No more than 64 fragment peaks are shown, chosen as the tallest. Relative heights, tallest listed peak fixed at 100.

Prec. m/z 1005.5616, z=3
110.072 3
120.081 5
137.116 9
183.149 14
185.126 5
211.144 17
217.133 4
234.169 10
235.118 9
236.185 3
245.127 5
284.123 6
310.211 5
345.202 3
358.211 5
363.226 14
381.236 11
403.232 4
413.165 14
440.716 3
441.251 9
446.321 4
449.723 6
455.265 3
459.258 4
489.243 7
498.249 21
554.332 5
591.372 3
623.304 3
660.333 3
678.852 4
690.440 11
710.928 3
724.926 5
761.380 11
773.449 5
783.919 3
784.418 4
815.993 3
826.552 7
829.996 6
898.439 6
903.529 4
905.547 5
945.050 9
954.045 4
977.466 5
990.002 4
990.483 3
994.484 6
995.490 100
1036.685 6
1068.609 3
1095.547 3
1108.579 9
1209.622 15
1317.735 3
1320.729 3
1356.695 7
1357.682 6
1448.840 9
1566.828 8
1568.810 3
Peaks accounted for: y1 (185.126), y3 (403.232), y5 (660.333), y6 (761.380), y7 (898.439), y7^2 (449.723), y8 (995.490), y8^2 (498.249), y9 (1108.579), y10 (1209.622), y11 (1356.695), y11^2 (678.852), y13 (1566.828), y13^2 (783.919), y17^2 (990.002), b2 (234.169), b3 (381.236), b5 (591.372), b6 (690.440), b7 (826.552), b9 (1036.685), b13 (1448.840), b13^2 (724.926), b14^2 (773.449), b15^2 (829.996), b16^2 (903.529), b17^2 (954.045), y7-18^2 (440.716), y8-18^2 (489.243), b3-18 (363.226), b17-18^2 (945.050), PL-28 internal (183.149), PL internal (211.144), PF-28 internal (217.133), PH internal (235.118), VK[Label:13C(6)15N(2)] internal (236.185), PF internal (245.127), PGE internal (284.123), PLV internal (310.211), FPL internal (358.211), PGEE internal (413.165), PLVK[Label:13C(6)15N(2)] internal (446.321), PFPL internal (455.265), PLFT internal (459.258), PFPLV internal (554.332), PLPGEE internal (623.304), immonium H (110.072), immonium F (120.081), y13^2 M+1 (784.418)
Peptide call: K[Label:13C(6)15N(2)]PFPLVK[Label:13C(6)15N(2)]PLPGEEPLFTIPHTQEAFR[Label:13C(6)15N(4)] (99%)
Elemental formula: C125[13C]18H218N26[15N]8O36
Theoretical neutral mass: 3013.6640 Da
Error: -0.3 ppm
Intensity explained: 87%
Order not fixed by the main ion series: K1-P2, P4-L5, P8-L9, P10-E13, Q22-E23, A24-F25

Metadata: The analysed material came from Homo sapiens. SILAC-labelled 293T nuclear extract; pull-down with biotinylated H2A or H2AK119ub1 mononucleosomes on streptavidin beads; light and heavy eluates combined, in-gel digested; nano-LC-MS/MS on Easy nLC 1000 with Q Exactive. Sample details: strain: HEK293T; material: nuclear extract pull-down; extract: mononucleosome pull-down, in-gel digest; bait: H2AK119ub1 mononucleosome and unmodified H2A mononucleosome mixed. Digestion of the proteins employed trypsin. Acquired on Q Exactive with HCD.